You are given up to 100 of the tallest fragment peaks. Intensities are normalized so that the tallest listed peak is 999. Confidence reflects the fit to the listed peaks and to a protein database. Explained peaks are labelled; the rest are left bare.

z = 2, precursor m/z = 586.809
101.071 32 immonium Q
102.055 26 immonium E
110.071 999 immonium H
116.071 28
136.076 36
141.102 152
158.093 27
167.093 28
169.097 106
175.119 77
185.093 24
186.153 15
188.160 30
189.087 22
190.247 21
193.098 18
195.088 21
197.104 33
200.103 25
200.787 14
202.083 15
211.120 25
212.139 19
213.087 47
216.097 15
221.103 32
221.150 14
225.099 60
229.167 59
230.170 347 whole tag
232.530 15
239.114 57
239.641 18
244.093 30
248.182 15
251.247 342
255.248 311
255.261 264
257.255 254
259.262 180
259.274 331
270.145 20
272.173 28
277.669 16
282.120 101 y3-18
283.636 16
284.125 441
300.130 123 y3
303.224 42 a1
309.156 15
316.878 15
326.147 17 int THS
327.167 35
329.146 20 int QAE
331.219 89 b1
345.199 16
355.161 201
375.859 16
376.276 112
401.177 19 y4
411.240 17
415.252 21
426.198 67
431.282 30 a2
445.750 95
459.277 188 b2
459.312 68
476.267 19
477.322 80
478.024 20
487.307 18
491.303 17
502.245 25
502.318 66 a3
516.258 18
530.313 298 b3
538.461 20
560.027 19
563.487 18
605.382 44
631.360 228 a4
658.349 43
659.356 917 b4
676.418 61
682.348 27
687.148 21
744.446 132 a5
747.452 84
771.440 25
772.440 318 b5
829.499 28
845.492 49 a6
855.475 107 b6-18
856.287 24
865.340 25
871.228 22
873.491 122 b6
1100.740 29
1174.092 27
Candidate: [+229.1629]-TQAELTHSG (0.98)
Chemical formula: C46[13C]4H82N13[15N]O18 | Theoretical neutral mass: 1171.6036 Da | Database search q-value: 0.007 | Stretches of unproven order: H7-G9

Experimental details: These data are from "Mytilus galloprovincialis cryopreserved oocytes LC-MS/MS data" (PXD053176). The biological source of the sample is Mytilus galloprovincialis. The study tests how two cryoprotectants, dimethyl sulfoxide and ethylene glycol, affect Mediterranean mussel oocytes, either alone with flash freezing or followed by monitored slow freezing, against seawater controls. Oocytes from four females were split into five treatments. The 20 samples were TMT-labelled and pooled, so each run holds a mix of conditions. Conditions of this sample: material: oocytes; multiplexed conditions: seawater control, DMSO 1.5 M, ethylene glycol 1.5 M, each cryoprotectant with flash freezing or monitored slow freezing; fraction: 1. The peptides come from proteins digested with trypsin. Source instrument: LTQ Orbitrap Elite.